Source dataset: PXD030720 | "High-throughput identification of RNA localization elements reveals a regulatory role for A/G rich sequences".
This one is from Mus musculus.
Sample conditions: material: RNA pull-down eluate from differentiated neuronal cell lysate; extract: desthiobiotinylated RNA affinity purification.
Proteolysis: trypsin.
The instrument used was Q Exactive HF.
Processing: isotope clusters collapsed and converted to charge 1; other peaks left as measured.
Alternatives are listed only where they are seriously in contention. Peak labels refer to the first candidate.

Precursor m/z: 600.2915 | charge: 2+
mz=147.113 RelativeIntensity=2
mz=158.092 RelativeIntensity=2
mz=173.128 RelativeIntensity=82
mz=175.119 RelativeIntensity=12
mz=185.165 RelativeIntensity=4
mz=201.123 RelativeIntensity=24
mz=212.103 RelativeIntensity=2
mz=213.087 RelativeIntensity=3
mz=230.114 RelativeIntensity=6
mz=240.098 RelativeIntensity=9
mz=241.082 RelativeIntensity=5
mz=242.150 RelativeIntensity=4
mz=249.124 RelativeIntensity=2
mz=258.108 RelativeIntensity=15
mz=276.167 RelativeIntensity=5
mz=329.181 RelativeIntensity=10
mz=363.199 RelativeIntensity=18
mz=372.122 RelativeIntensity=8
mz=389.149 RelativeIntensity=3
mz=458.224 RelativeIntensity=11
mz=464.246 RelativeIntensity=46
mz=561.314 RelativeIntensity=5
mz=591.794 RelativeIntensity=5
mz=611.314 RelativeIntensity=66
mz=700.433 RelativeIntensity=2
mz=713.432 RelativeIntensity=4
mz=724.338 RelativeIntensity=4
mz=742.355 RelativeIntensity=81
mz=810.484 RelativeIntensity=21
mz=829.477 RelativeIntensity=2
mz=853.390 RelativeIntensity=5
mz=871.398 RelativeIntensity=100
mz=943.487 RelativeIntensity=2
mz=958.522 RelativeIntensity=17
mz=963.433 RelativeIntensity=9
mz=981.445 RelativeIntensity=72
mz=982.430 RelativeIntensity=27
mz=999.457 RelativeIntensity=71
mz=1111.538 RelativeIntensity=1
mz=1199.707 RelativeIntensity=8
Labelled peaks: 158.092 = y1-NH3; 173.128 = a2; 175.119 = y1; 201.123 = b2; 230.114 = internal QE-CO; 240.098 = internal QE-H2O; 242.150 = internal LQ; 249.124 = internal FT; 258.108 = internal QE; 276.167 = y2; 329.181 = b3; 363.199 = y3; 389.149 = internal QEM; 458.224 = b4; 464.246 = y4; 611.314 = y5; 724.338 = y6-H2O; 742.355 = y6; 853.390 = y7-H2O; 871.398 = y7; 981.445 = y8-H2O; 982.430 = y8-NH3; 999.457 = y8
ID: SLQEMFTSTR
Match probability: 99%
Runners-up: nothing close
Modifications: none
Calculated mass: 1198.5652 Da
Precursor mass error: +2.7 ppm
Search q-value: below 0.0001
Protein: DNA-directed RNA polymerase, mitochondrial (Polrmt, Q8BKF1)
Location: 1010-1019
Stretches of unproven order: S1-L2